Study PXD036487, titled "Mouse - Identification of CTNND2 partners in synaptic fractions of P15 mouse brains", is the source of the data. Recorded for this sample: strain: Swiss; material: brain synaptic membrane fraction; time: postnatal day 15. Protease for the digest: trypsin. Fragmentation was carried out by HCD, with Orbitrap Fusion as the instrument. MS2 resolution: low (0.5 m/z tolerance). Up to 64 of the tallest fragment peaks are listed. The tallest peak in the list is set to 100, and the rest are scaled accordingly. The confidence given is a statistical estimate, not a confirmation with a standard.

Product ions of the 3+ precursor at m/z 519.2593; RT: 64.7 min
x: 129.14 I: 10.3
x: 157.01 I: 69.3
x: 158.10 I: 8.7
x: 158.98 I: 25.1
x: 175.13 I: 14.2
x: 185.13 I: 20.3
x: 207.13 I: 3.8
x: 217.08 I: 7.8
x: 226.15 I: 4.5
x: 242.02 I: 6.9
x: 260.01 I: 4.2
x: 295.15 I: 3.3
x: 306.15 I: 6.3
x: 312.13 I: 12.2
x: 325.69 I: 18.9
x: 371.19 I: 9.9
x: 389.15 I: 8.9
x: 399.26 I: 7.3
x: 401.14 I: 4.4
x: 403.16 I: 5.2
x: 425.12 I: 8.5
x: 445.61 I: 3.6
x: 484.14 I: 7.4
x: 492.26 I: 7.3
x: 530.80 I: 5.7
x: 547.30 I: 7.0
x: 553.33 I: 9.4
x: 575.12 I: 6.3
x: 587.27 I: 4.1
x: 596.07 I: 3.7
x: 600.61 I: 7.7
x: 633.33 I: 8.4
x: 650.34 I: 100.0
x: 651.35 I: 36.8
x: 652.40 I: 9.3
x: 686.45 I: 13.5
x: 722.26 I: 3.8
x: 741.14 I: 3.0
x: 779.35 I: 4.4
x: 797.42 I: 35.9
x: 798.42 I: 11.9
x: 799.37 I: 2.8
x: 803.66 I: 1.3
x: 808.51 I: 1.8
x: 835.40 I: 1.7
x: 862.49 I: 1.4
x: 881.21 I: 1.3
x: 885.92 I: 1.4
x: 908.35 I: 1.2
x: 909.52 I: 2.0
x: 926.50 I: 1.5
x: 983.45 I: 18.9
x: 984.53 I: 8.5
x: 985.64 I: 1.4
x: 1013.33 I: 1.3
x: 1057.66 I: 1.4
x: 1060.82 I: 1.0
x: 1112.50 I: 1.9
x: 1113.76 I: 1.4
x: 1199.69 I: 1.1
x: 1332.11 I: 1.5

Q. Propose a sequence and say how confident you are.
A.
1) ALGDSEWFPQLHR [0.99]

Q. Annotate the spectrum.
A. 175.13 y1+; 312.13 y2+; 425.12 y3+; 553.33 y4+; 650.34 y5+; 325.69 y5++; 797.42 y6+; 399.26 y6++; 983.45 y7+; 492.26 y7++; 1112.50 y8+; 600.61 y9++; 686.45 y11++; 185.13 b2+; 242.02 b3+; 295.15 y2-NH3+; 633.33 y5-NH3+; 371.19 b7-H2O++; 157.01 a2+ or y1-H2O+; 158.98 imm. W; 651.35 y5+ M+1; 798.42 y6+ M+1; 984.53 y7+ M+1

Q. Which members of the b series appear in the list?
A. b2 and b3.

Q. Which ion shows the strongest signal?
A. m/z 650.34 = y5+; the last 5 residues (PQLHR), charge 1+.

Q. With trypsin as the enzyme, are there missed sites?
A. No site was missed.

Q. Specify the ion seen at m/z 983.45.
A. At m/z 983.45 the ion is y7+, which denotes the last 7 residues (WFPQLHR), charge 1+.